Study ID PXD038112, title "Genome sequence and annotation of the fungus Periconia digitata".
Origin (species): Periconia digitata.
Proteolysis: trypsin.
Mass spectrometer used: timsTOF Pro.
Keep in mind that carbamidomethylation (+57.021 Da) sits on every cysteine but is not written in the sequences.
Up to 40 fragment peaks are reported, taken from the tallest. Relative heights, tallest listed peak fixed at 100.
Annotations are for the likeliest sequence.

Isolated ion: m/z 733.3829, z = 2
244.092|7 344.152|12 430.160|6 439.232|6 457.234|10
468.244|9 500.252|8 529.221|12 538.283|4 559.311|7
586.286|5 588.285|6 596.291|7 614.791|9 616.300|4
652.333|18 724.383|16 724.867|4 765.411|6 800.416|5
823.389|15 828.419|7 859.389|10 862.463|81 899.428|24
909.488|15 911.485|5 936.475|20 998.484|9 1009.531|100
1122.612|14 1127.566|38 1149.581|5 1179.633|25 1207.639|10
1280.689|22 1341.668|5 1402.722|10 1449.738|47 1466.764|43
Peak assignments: y4+ (538.283) | y5+ (652.333) | y6+ (765.411) | y7+ (862.463) | y8+ (1009.531) | y9+ (1122.612) | y10+ (1179.633) | y11+ (1280.689) | b4+ (344.152) | b5+ (457.234) | b5-H2O+ (439.232) | precursor-H2O++ (724.383) | precursor-NH3++ (724.867)
Shortlist: {"GQTGIFPLNYVEK": "99%"}
Mods: none
Formula: C68H104N16O20
Calculated monoisotopic mass: 1464.7613 Da
Error: -6.8 ppm
Cleavages seen: 8 of 12
Protein: Class E vacuolar protein-sorting machinery protein HSE1 (PDIGIT_LOCUS4748, A0A9W4XNL9)
Observed mass: 1464.751 Da